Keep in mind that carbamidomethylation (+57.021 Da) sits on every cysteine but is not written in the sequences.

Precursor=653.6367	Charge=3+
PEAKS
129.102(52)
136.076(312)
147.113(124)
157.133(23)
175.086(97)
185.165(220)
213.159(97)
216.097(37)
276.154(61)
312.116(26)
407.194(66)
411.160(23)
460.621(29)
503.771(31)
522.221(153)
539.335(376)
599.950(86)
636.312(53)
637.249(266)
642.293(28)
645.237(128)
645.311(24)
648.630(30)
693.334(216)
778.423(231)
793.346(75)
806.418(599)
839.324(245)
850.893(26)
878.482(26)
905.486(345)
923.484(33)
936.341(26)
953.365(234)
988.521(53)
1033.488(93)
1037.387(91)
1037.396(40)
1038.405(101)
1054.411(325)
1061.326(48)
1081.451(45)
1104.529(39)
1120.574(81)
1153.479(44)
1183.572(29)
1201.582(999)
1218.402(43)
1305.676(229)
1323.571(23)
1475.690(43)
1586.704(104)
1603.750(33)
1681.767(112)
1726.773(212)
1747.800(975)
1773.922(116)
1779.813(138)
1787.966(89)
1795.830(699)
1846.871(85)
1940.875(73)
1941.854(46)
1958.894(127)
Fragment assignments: 147.11 [y1+ +K]; 276.15 [y2+ +E]; 407.19 [y3+ +M]; 522.22 [y4+ +D]; 637.25 [y5+ +D]; 839.32 [y6+ +W[Oxidation]]; 953.37 [y7+ +N]; 1054.41 [y8+ +T]; 793.35 [y13++]; 1795.83 [y15+ +PI]; 905.49 [b8+]; 503.77 [b9++ +T]; 1120.57 [b10+ +N]; 129.10 [y1-H2O+]; 411.16 [y6-H2O++]; 936.34 [y7-NH3+]; 1037.39 [y8-NH3+]; 988.52 [b9-H2O+]; 1958.89 [precursor+]; 136.08 [imm Y]
Putative IDs:
1. YPIE[Dehydrated]HGIITNW[Oxidation]DDMEK, low, 40%

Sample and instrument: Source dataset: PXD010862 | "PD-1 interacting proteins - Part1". The analysed material came from Mus musculus. Sample details: material: CD4+ effector T cells; extract: Strep-Tactin affinity purification of PD-1 complexes. Protease used: trypsin. Acquisition instrument: Orbitrap Fusion Lumos. Where isotope peaks gave a fragment's charge, it was converted to its singly charged m/z.